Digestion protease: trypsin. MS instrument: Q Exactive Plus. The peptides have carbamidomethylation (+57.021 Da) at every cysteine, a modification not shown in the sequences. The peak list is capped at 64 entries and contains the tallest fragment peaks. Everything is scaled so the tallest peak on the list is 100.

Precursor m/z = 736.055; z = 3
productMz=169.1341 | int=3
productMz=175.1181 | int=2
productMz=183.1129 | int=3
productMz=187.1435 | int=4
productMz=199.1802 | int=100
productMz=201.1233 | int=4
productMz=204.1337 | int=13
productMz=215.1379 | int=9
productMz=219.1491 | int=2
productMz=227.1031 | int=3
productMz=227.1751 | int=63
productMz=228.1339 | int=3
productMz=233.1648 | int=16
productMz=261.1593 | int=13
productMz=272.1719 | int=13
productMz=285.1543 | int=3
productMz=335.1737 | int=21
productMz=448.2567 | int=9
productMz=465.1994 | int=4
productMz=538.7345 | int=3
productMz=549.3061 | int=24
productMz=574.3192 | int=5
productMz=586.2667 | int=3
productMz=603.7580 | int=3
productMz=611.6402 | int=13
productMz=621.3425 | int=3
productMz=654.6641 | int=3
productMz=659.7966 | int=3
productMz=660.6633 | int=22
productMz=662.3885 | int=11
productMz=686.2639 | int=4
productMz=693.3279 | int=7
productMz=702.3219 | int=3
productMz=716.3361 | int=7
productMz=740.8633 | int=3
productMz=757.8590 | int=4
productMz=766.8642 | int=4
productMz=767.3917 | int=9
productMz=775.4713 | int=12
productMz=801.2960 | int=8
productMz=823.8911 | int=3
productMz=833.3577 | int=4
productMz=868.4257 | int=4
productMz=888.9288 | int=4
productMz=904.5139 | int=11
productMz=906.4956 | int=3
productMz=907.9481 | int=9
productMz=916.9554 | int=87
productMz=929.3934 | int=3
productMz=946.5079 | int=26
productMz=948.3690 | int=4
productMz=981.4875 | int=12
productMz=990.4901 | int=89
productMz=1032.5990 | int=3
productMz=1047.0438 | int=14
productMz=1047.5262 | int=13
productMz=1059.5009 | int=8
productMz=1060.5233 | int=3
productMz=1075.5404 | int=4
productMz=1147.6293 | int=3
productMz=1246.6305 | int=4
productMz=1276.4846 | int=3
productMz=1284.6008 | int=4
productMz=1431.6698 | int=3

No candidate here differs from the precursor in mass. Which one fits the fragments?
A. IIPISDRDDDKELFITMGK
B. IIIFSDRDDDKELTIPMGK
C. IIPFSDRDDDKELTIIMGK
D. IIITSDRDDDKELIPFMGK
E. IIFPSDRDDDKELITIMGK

Result: E, IIFPSDRDDDKELITIMGK.

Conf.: high
Peak annotations: 199.1802: a2, 990.4901: y17^2+, 916.9554: y16^2+, 227.1751: b2, 549.3061: y5, 660.6633: y17^3+, 335.1737: y3, 233.1648: int. IF-CO, 1047.0438: y18^2+, 611.6402: y16^3+, 261.1593: int. IF, 204.1337: y2, 981.4875: y17-H2O^2+, 775.4713: y7, 904.5139: y8, 662.3885: y6, 767.3917: y13^2+, 907.9481: y16-H2O^2+, 448.2567: y4, 215.1379: int. IT, 1059.5009: b9, 716.3361: b12^2+, 574.3192: y10^2+, 868.4257: y15^2+, 187.1435: int. IT-CO, 1284.6008: b11-H2O, 1147.6293: y10, 1032.5990: y9, 1431.6698: b12